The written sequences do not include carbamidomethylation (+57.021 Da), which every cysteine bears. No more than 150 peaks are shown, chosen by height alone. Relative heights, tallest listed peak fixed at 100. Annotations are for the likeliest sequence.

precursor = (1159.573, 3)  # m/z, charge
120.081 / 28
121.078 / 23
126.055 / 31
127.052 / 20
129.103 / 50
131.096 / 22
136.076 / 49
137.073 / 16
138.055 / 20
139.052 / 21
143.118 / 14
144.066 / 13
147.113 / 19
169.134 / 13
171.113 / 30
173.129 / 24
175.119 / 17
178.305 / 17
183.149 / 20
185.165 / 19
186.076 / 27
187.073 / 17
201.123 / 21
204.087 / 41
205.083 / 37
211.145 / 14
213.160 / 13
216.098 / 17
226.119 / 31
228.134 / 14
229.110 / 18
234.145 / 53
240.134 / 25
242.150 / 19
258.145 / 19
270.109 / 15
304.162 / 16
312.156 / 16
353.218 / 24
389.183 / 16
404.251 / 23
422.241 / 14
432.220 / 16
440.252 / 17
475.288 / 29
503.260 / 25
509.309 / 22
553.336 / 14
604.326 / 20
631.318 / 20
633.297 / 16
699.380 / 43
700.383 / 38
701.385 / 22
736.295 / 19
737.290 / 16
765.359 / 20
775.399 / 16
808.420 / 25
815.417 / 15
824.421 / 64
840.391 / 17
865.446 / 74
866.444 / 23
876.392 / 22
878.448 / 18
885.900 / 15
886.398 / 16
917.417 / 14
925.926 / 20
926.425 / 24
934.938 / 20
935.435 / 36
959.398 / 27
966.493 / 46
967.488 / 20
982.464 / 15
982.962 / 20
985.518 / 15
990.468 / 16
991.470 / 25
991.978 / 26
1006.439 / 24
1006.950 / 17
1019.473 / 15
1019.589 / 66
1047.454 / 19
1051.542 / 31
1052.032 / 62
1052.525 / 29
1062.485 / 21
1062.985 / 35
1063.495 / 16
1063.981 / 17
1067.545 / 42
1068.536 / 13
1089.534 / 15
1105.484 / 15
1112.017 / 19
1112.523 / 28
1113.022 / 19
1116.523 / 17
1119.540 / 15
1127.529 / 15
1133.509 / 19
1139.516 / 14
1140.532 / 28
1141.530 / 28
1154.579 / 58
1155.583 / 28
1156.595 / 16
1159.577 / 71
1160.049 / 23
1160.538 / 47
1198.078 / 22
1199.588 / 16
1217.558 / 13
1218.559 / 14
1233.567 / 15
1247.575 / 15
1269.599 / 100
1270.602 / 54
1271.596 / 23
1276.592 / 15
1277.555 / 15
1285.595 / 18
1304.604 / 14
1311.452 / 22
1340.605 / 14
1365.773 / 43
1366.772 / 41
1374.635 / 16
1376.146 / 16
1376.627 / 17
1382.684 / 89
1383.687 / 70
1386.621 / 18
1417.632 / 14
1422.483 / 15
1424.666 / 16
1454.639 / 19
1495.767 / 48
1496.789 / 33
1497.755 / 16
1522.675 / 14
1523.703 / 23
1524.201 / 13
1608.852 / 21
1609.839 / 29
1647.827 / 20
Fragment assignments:
- 147.113: y1 +K
- 234.145: y2 +S
- 404.251: y4 +GI
- 475.288: y5 +A
- 604.326: y6 +E
- 808.420: y8 +GF
- 865.446: y9 +G
- 966.493: y10 +T
- 1067.545: y11 +T
- 1154.579: y12 +S
- 1269.599: y13 +D
- 1382.684: y14 +I
- 1495.767: y15 +I
- 1608.852: y16 +L
- 765.359: b6
- 878.448: b7 +I
- 934.938: b17^2+
- 991.470: b18^2+ +L
- 129.103: y1-H2O
- 1119.540: b10-H2O
- 876.392: b16-H2O^2+
- 925.926: b17-H2O^2+
- 982.464: b18-H2O^2+
- 982.962: b18-NH3^2+
- 1159.577: precursor^3+
- 216.098: int. TGG
- 240.134: int. GIS-H2O
- 242.150: int. AGI
- 258.145: int. GIS
- 503.260: int. IKNM(ox)
- 120.081: F immonium
- 866.444: y9 13C
- 926.425: b17-H2O^2+ 13C
- 935.435: b17^2+ 13C
- 967.488: y10 13C
- 991.978: b18^2+ 13C
- 1068.536: y11 13C
- 1155.583: y12 13C
- 1156.595: y12 13C2
- 1270.602: y13 13C
- 1271.596: y13 13C2
- 1383.687: y14 13C
- 1496.789: y15 13C
- 1609.839: y16 13C
Leading candidate: DFIKNM(ox)ITGTSQADCAVLIIDSTTGGFEAGISK (high, 99%)
Modified residues: oxidation on M6
Molecular formula: C149H242N38O53S2
Calculated mass: 3475.6851 Da
Intensity explained: 39%
Measured neutral mass: 3475.697 Da
Order not fixed by the main ion series: D1-M6, T8-V17, G26-F27, G30-I31

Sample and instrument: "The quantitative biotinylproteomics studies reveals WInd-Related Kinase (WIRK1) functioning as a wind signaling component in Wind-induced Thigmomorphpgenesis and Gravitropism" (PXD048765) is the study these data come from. The sample comes from Arabidopsis thaliana. Source instrument: Orbitrap Fusion Lumos.